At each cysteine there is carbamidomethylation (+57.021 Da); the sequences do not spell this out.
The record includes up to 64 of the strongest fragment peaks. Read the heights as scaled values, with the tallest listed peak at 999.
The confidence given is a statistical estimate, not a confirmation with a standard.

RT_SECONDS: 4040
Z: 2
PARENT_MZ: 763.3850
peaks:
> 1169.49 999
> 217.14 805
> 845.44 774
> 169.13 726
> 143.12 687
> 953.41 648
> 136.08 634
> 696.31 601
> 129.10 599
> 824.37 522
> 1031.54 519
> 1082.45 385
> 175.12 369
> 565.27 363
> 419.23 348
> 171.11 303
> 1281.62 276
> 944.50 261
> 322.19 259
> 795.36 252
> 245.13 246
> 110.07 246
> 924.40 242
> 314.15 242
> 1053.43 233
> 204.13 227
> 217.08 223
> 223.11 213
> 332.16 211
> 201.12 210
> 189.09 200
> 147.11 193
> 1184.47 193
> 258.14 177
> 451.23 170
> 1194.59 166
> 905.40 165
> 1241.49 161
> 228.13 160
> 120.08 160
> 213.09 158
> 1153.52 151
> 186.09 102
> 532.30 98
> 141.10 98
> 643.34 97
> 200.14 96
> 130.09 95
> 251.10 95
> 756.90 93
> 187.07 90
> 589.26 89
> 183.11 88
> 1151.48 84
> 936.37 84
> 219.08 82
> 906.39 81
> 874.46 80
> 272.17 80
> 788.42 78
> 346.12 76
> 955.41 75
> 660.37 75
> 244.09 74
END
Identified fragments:
147.11 y1+ +K
204.13 y2+ +G
419.23 y4+ +SQ
532.30 y5+ +L
660.37 y6+ +Q
788.42 y7+ +Q
845.44 y8+ +G
944.50 y9+ +V
1031.54 y10+ +S
1281.62 y12+ +SY
245.13 b2+ +IM
332.16 b3+ +S
1194.59 b11+
129.10 y1-H2O+
130.09 y1-NH3+
643.34 y6-NH3+
314.15 b3-H2O+
217.14 a2+
136.08 Y immonium
Possible identities:
1. IMSYSVGQQLSQGK | 0.99
Modified residues: none
Elemental formula: C65H108N18O22S
Calculated monoisotopic mass: 1524.7606 Da
Mass error: -3.4 ppm
Bonds covered: 12 of 13
Source protein: F-actin-capping protein subunit alpha (MEDL_67279, A0A8S3VLQ5)
Position in protein: 276-289

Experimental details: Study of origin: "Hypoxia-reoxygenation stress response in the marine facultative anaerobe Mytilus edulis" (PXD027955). The sample under study is from Mytilus edulis. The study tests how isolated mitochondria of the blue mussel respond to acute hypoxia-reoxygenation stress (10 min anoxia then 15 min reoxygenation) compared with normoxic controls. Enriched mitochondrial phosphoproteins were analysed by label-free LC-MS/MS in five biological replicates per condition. Recorded for this sample: material: digestive gland mitochondria; extract: phosphoprotein enrichment; treatment: hypoxia-reoxygenation (10 min anoxia, 15 min reoxygenation). Protease used: trypsin. Recorded on Q Exactive.